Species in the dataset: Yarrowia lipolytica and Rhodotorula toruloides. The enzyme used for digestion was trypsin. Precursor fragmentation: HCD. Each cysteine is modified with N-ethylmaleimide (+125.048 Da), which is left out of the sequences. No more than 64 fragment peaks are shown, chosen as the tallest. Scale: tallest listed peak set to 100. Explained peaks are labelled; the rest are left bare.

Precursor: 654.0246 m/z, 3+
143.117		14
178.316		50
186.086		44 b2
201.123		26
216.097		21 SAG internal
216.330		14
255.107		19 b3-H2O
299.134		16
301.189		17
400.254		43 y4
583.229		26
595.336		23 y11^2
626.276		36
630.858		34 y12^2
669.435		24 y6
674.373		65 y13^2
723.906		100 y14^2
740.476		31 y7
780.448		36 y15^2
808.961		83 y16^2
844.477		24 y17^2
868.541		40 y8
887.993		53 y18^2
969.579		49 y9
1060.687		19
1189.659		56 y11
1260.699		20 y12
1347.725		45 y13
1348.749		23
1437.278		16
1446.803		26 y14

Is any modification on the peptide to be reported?
None.

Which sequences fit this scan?
ANSAGIVSAGYTQALRPGVK - 99%